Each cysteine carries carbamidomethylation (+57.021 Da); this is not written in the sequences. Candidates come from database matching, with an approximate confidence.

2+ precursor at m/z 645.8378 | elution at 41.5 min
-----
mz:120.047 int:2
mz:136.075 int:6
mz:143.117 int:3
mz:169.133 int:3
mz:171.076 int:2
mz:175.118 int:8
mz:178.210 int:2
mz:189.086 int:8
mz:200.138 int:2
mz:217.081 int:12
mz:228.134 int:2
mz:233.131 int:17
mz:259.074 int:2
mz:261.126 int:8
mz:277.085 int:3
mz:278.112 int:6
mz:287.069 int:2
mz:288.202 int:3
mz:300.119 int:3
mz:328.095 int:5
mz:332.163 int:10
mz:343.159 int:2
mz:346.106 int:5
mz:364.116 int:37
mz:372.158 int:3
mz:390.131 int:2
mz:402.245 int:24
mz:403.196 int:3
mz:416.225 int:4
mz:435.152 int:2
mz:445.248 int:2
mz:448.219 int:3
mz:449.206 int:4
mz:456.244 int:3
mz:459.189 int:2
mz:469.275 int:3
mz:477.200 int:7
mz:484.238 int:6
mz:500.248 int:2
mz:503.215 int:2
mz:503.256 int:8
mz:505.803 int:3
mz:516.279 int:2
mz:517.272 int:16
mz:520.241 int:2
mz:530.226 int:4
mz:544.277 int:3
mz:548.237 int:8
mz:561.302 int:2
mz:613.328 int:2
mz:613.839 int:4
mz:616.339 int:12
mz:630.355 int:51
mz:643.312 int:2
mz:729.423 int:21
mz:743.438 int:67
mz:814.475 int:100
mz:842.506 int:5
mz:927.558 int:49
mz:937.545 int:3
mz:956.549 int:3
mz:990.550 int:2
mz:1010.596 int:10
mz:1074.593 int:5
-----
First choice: SEM(+15.99)IAILDNLR
Certainty: near certain
Lower-ranked matches: none
Elemental formula: C54H95N15O19S | Monoisotopic mass: 1289.6649 Da | Precursor mass error: -3.0 ppm | Explained intensity: 81% | Backbone bonds with an ion: 9 of 10 | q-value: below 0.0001 | Organism: Flavobacterium johnsoniae | Observed mass: 1289.661 Da
Annotation:
175.118	y1
189.086	a2
200.138	NL-CO internal
217.081	b2
228.134	NL internal
233.131	M(+15.99)I-CO internal
259.074	EM(+15.99)-H2O internal
261.126	M(+15.99)I internal
277.085	EM(+15.99) internal
288.202	y2
300.119	b3-CH4SO
332.163	M(+15.99)IA internal
343.159	LDN internal
346.106	b3-H2O
364.116	b3
402.245	y3
445.248	M(+15.99)IAI internal
449.206	a4
456.244	ILDN internal
459.189	b4-H2O
477.200	b4
484.238	b5-CH4SO
500.248	y4-NH3
517.272	y4
520.241	a5
530.226	b5-H2O
548.237	b5
613.328	y5-NH3
613.839	prec-CH4SO++
630.355	y5
643.312	b6-H2O
743.438	y6
814.475	y7
927.558	y8
1010.596	y9-CH4SO
1074.593	y9

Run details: The sample is from Flavobacterium johnsoniae UW101. Sample conditions: strain: UW101; extract: SDS-PAGE gel bands, trypsin digest. Cleaved with trypsin. Instrument: Orbitrap Fusion Lumos.